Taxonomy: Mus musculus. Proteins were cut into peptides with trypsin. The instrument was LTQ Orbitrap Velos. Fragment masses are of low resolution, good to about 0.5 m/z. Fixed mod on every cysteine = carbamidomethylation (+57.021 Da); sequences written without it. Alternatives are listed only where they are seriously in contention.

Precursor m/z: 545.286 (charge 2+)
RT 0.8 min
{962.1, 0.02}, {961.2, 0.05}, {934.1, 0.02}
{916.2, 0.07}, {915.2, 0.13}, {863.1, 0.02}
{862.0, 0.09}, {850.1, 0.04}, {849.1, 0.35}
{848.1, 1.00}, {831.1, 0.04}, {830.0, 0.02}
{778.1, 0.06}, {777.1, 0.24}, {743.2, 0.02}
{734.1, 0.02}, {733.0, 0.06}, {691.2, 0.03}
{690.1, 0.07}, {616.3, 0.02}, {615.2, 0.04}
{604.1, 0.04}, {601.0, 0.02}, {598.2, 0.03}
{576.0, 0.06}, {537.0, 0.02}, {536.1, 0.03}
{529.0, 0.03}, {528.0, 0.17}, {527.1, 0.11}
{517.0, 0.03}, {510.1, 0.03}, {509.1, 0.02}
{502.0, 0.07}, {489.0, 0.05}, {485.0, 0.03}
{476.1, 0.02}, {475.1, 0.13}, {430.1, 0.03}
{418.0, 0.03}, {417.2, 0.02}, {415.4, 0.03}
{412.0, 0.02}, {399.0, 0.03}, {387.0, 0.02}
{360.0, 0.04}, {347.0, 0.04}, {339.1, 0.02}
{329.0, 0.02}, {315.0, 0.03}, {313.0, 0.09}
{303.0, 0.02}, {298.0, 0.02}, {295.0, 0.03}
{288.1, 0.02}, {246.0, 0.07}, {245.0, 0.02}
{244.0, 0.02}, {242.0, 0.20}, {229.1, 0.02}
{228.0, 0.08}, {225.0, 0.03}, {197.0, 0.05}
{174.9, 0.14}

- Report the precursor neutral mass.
  1088.557 Da = 2 × (m/z − 1.00728).

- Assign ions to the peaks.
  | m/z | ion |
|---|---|
| 174.9 | y1 |
| 347.0 | y3 |
| 418.0 | y4 |
| 475.1 | y5 |
| 576.0 | y6 |
| 690.1 | y7 |
| 777.1 | y8 |
| 848.1 | y9 |
| 242.0 | b2 |
| 313.0 | b3 |
| 615.2 | b6 |
| 743.2 | b8 |
| 915.2 | b10 |
| 329.0 | y3-H2O |
| 225.0 | b2-NH3 |
| 295.0 | b3-H2O |
| 598.2 | b6-NH3 |
| 536.1 | prec-H2O²⁺ |
| 476.1 | y5 13C |
| 616.3 | b6 13C |
| 691.2 | y7 13C |
| 778.1 | y8 13C |
| 849.1 | y9 13C |
| 916.2 | b10 13C |

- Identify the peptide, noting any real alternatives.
  IKASNTGAGDR
Chance of being right: 99%

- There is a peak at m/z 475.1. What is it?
  The m/z 475.1 peak is y5, meaning the last 5 residues (GAGDR), charge 1+.

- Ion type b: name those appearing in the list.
  b2, b3, b6, b8 and b10.

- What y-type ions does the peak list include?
  y1, y3, y4, y5, y6, y7, y8 and y9.

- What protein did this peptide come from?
  Phosducin (Pdc, Q9QW08), residues 168 to 178.